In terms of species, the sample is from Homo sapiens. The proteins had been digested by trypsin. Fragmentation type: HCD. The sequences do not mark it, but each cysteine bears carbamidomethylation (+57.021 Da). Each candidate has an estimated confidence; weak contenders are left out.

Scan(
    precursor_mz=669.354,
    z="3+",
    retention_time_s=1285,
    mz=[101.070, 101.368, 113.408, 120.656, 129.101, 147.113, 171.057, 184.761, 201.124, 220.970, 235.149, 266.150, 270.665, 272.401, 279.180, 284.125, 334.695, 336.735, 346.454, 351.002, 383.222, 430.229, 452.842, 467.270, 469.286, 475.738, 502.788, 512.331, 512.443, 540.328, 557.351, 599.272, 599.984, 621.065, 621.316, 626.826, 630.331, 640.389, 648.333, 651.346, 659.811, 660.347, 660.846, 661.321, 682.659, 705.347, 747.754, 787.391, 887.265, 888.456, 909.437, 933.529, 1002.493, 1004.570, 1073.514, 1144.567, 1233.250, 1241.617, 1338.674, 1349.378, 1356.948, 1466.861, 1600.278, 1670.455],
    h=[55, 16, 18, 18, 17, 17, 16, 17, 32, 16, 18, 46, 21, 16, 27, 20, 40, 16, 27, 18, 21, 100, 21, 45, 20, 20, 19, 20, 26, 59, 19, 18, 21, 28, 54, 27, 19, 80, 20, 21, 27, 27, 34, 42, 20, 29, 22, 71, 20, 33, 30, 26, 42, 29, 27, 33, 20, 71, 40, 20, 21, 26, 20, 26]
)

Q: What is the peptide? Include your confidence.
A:
1) RAGLAAQPPAASQGAQTPGEK, 99%

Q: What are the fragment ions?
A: 430.23: y4, 787.39: y8, 1241.62: y13, 540.33: b6, 101.07: Q immonium, 621.32: y13^2, 266.15: int PPA, 467.27: b10^2, 1002.49: y10, 661.32: y14-NH3^2, 334.70: b7^2, 1338.67: y14, 1144.57: y12, 1004.57: b11, 1073.51: y11, 933.53: b10, 383.22: b8^2, 270.67: b6^2, 651.35: b7-NH3, 512.33: a6, 284.13: int PGE, 469.29: b5, 630.33: b14-NH3^2, 502.79: b11^2, 235.15: b5^2, 147.11: y1, 129.10: y1-H2O